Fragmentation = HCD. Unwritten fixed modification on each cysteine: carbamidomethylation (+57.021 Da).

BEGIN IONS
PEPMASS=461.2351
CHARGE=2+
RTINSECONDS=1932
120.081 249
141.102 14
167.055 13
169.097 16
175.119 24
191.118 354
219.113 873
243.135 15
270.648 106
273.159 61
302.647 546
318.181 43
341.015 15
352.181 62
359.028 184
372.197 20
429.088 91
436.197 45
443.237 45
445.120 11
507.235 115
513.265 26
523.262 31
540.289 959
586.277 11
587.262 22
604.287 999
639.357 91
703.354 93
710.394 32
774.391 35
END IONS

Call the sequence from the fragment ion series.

The precursor's neutral mass is 920.456 Da, given m/z 461.2351 and charge 2+.

y ions in order from the C-terminus, measured from water plus a proton (19.018):
y1 175.119: +156.101 = R
y3 436.197: +261.078 = a gap that may be C(+57.02) + T, or M(+15.99) + N (this step gives no order)
y4 507.235: +71.038 = A
y5 604.287: +97.052 = P
y6 703.354: +99.067 = V
y7 774.391: +71.037 = A
Spacing between the final y ion and MH+: 147.07 = F

From a start of one proton (1.007), the b ions read from the N-terminal end:
b2 219.113: +218.106 = a gap that may be A + F (this step gives no order)
b3 318.181: +99.068 = V

These steps get as far as FAVPA(261.078 Da)R, leaving the gaps open.

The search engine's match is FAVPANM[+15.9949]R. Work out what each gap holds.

261.078 Da is NM[+15.9949], whose residues add up to 261.078.
Calculated mass 920.454 Da; observed 920.456 Da.

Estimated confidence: almost certain
Assigned peaks:
175.119: y1
436.197: y3
507.235: y4
604.287: y5
302.647: y5 2+
703.354: y6
352.181: y6 2+
774.391: y7
219.113: b2
318.181: b3
372.197: y3-CH4SO
443.237: y4-CH4SO
540.289: y5-CH4SO
587.262: y5-NH3
270.648: y5-CH4SO 2+
639.357: y6-CH4SO
710.394: y7-CH4SO
191.118: a2
141.102: int PA-CO
169.097: int PA
120.081: immonium F